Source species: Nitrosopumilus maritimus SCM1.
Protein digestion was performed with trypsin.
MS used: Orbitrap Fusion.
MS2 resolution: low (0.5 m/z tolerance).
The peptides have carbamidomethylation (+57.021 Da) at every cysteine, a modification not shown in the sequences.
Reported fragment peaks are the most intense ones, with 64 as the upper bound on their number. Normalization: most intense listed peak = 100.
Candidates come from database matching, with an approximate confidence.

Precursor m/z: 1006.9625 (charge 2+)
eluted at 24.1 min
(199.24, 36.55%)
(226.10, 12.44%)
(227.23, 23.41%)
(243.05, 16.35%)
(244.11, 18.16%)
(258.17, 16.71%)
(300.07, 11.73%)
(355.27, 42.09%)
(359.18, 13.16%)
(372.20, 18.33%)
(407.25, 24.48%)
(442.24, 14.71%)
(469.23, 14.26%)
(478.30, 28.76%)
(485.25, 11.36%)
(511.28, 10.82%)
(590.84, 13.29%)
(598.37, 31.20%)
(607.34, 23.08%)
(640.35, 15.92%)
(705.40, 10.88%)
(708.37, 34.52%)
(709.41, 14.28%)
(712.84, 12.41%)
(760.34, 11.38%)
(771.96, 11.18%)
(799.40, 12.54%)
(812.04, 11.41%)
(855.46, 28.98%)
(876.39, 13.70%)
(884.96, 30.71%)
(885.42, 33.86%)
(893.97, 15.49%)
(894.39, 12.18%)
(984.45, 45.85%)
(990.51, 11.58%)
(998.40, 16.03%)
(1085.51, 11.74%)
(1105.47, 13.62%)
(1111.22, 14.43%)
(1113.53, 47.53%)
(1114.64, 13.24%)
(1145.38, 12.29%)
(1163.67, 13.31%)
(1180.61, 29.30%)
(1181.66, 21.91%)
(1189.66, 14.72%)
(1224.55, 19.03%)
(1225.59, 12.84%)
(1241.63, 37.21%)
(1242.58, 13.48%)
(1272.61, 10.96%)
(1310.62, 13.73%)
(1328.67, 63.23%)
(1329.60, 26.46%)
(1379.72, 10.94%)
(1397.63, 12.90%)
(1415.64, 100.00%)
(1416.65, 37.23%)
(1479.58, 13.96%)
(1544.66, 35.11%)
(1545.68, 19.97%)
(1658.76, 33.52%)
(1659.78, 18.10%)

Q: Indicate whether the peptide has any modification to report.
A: Modifications to report: none.

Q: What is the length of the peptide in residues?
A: Residues: 17.

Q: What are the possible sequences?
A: LIQNESSQEEFTEAMEK [almost certain, 99%]

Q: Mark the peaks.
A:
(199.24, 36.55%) [a2]
(226.10, 12.44%) [?]
(227.23, 23.41%) [b2]
(243.05, 16.35%) [?]
(244.11, 18.16%) [?]
(258.17, 16.71%) [y2-H2O]
(300.07, 11.73%) [?]
(355.27, 42.09%) [b3]
(359.18, 13.16%) [?]
(372.20, 18.33%) [?]
(407.25, 24.48%) [y3]
(442.24, 14.71%) [?]
(469.23, 14.26%) [b4]
(478.30, 28.76%) [y4]
(485.25, 11.36%) [?]
(511.28, 10.82%) [?]
(590.84, 13.29%) [?]
(598.37, 31.20%) [b5]
(607.34, 23.08%) [y5]
(640.35, 15.92%) [?]
(705.40, 10.88%) [?]
(708.37, 34.52%) [y6]
(709.41, 14.28%) [y6 M+1]
(712.84, 12.41%) [?]
(760.34, 11.38%) [?]
(771.96, 11.18%) [?]
(799.40, 12.54%) [?]
(812.04, 11.41%) [?]
(855.46, 28.98%) [y7]
(876.39, 13.70%) [?]
(884.96, 30.71%) [y15-H2O^2]
(885.42, 33.86%) [?]
(893.97, 15.49%) [y15^2]
(894.39, 12.18%) [?]
(984.45, 45.85%) [y8]
(990.51, 11.58%) [?]
(998.40, 16.03%) [?]
(1085.51, 11.74%) [?]
(1105.47, 13.62%) [?]
(1111.22, 14.43%) [?]
(1113.53, 47.53%) [y9]
(1114.64, 13.24%) [y9 M+1]
(1145.38, 12.29%) [?]
(1163.67, 13.31%) [?]
(1180.61, 29.30%) [?]
(1181.66, 21.91%) [?]
(1189.66, 14.72%) [?]
(1224.55, 19.03%) [y10-NH3]
(1225.59, 12.84%) [y10-NH3 M+1]
(1241.63, 37.21%) [y10]
(1242.58, 13.48%) [y10 M+1]
(1272.61, 10.96%) [?]
(1310.62, 13.73%) [y11-H2O]
(1328.67, 63.23%) [y11]
(1329.60, 26.46%) [y11 M+1]
(1379.72, 10.94%) [?]
(1397.63, 12.90%) [y12-H2O]
(1415.64, 100.00%) [y12]
(1416.65, 37.23%) [y12 M+1]
(1479.58, 13.96%) [?]
(1544.66, 35.11%) [y13]
(1545.68, 19.97%) [y13 M+1]
(1658.76, 33.52%) [y14]
(1659.78, 18.10%) [y14 M+1]

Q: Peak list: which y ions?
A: y3, y4, y5, y6, y7, y8, y9, y10, y11, y12, y13, y14 and y15.

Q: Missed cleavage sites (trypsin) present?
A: None present.